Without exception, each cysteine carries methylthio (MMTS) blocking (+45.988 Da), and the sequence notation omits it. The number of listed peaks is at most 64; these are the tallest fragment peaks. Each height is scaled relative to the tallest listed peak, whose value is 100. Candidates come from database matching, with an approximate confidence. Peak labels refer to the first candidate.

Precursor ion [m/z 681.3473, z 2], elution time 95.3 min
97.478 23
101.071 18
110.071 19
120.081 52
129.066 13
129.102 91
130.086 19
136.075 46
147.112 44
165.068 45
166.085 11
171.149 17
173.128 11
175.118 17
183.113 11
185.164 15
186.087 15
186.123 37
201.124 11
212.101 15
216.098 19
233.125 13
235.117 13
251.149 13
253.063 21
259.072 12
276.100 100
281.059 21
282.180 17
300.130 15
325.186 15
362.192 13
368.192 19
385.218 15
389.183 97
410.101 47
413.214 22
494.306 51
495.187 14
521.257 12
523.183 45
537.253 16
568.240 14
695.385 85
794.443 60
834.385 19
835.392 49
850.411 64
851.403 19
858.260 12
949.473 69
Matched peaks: y1 +K (147.112), y5 (521.257), y8 +TDI (850.411), y9 +V (949.473), b2 +AG (129.066), b3 +G (186.087), b4 +N (300.130), b5 +I (413.214), y1-H2O (129.102), y1-NH3 (130.086), a2 (101.071), a5 (385.218)
ID: AGGNIVTDIEASSK [firm, 99%]
Mods: none; Formula: C56H96N16O23; Precursor mass error: -2.5 ppm; Bonds covered: 7 of 13; From protein: Outer kinetochore KNL1 complex subunit KRE28 (KRE28, Q04431); Position in protein: 345-358; Precursor neutral mass: 1360.680 Da

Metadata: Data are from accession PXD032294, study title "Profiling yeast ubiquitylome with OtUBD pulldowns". The biological material was derived from Saccharomyces cerevisiae. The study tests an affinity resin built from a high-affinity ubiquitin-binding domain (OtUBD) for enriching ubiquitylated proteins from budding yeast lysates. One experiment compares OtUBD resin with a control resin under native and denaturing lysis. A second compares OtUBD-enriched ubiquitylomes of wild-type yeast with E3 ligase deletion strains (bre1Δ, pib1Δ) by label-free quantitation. The digestion used trypsin. The peptides were measured on Q Exactive.